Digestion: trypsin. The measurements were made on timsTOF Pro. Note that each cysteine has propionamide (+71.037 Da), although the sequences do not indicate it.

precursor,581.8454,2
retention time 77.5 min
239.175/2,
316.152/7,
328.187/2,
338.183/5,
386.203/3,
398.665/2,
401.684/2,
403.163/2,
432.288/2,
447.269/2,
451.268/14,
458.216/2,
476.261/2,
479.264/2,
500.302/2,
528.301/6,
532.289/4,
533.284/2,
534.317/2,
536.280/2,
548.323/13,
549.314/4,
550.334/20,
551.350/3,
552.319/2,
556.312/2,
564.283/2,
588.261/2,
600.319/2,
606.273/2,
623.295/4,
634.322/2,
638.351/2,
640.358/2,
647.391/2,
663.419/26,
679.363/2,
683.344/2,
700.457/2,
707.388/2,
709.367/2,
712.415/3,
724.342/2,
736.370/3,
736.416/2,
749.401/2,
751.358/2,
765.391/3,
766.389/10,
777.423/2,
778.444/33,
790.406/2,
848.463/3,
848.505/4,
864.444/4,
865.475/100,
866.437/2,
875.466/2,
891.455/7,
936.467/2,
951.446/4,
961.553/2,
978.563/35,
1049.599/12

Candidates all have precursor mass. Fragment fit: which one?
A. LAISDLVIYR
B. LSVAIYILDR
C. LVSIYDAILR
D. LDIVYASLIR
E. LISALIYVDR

A fits best.

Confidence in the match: near certain
Peaks accounted for:
m/z 338.183: y(2)
m/z 451.268: y(3)
m/z 550.334: y(4)
m/z 663.419: y(5)
m/z 778.444: y(6)
m/z 865.475: y(7)
m/z 978.563: y(8)
m/z 1049.599: y(9)
m/z 712.415: b(7)
m/z 848.463: y(7)-NH3
m/z 316.152: internal-ISD
m/z 328.187: internal-DLV